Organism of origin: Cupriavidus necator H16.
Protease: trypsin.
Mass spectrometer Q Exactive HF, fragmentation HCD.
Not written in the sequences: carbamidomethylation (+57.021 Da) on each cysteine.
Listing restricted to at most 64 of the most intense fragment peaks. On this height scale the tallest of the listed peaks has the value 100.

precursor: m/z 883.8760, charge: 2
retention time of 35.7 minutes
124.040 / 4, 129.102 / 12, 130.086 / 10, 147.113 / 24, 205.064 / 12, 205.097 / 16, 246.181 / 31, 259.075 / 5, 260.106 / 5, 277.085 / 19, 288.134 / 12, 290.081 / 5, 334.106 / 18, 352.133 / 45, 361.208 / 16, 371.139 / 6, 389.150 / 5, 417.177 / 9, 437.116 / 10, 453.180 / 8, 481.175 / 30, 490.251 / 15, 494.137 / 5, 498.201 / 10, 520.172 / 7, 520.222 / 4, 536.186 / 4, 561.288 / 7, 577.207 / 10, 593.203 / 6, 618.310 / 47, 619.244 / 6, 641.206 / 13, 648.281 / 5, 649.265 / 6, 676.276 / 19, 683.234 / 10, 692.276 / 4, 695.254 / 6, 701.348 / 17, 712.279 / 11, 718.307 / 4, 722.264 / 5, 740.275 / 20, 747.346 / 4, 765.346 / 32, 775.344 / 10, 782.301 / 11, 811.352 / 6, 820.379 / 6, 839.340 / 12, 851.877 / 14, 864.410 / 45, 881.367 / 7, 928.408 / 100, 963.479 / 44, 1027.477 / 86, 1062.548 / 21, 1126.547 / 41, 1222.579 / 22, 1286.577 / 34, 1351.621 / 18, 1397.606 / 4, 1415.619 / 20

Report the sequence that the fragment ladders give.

Charge 2+ and m/z 883.8760 put the neutral mass of the precursor at 1765.737 Da.

y series, C-terminal end first, starting from the mass of water plus a proton (19.018):
y1 147.113: +128.095 = K
y2 246.181: +99.068 = V
y3 361.208: +115.027 = D
y4 490.251: +129.043 = E
y5 561.288: +71.037 = A
y6 618.310: +57.022 = G
y7 765.346: +147.036 = M(+15.99)
y8 928.408: +163.062 = Y
y9 1027.477: +99.069 = V
y10 1126.547: +99.070 = V
y11 1286.577: +160.030 = C(+57.02)
y12 1415.619: +129.042 = E
Beyond the last y ion, up to the whole peptide (MH+): 351.13 = an open gap

The b-ion series, read from the N-terminus, with a start of 1.007 (one proton):
b2 205.097: +204.090 = a gap (could be F + G, in either order)
b3 352.133: +147.036 = M(+15.99)
b4 481.175: +129.042 = E
b5 641.206: +160.031 = C(+57.02)
b6 740.275: +99.069 = V
b7 839.340: +99.065 = V

Together the steps give <204.090>M(+15.99)ECVVYM(+15.99)GAEDVK, with each open stretch written as its mass.

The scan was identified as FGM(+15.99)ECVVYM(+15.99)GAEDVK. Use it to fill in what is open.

The gap of 204.090 is FG, calculated 204.090.
Total: 1765.736 Da calculated, 1765.737 Da from the precursor.

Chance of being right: 99%
Matched peaks: y1-H2O at 129.102, y1-NH3 at 130.086, y1 at 147.113, internal GM(+15.99) at 205.064, b2 at 205.097, y2 at 246.181, internal M(+15.99)E-H2O at 259.075, internal CV at 260.106, internal M(+15.99)E at 277.085, b3-CH4SO at 288.134, internal EC at 290.081, internal GM(+15.99)E at 334.106, b3 at 352.133, y3 at 361.208, internal ECV-H2O at 371.139, internal ECV at 389.150, b4-CH4SO at 417.177, internal M(+15.99)EC at 437.116, a4 at 453.180, b4 at 481.175, y4 at 490.251, internal GM(+15.99)EC at 494.137, internal M(+15.99)ECV at 536.186, y5 at 561.288, b5-CH4SO at 577.207, y6 at 618.310, b5 at 641.206, b6-CH4SO at 676.276, y7-CH4SO at 701.348, a6 at 712.279, b6-H2O at 722.264, b6 at 740.275, y7 at 765.346, b7-CH4SO at 775.344, a7 at 811.352, b7 at 839.340, parent-CH4SO++ at 851.877, y8-CH4SO at 864.410, y8 at 928.408, y9-CH4SO at 963.479, y9 at 1027.477, y10-CH4SO at 1062.548, y10 at 1126.547, y11-CH4SO at 1222.579, y11 at 1286.577, y12-CH4SO at 1351.621, y12-H2O at 1397.606, y12 at 1415.619